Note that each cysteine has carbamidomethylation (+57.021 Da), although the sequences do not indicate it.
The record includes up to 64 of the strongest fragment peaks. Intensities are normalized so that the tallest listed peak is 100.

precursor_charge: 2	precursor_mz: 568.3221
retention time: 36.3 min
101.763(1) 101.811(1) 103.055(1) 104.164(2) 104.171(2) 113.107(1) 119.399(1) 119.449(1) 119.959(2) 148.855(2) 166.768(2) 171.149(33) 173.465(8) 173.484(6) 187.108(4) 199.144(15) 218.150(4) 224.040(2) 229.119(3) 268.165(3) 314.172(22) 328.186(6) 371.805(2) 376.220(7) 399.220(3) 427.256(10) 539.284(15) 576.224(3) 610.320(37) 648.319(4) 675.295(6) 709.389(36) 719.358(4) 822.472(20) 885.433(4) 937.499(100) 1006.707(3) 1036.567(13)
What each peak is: y2 = 218.150; y4 = 376.220; y5 = 539.284; y6 = 610.320; y7 = 709.389; y8 = 822.472; y9 = 937.499; y10 = 1036.567; b2 = 199.144; b3 = 314.172; b4 = 427.256; a2 = 171.149; internal DL = 229.119; internal VDL = 328.186
Proposed peptide: VVDLVAYSAAK (confidence 0.99)
Modified residues: none
Calculated mass: 1134.6285 Da
Precursor mass error: +1.0 ppm
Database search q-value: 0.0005
Species: Schizosaccharomyces japonicus
Observed mass: 1134.630 Da
Order taken from the database: S8-A9, A10-K11

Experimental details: Sampled organism(s): Schizosaccharomyces japonicus. The sample: material: vegetative cells; genotype: parental strain (untagged); treatment: no bait (parental control); extract: streptavidin enrichment of biotinylated proteins. Proteolytic enzyme: trypsin. MS2 spectra: HCD, acquired on Orbitrap Fusion.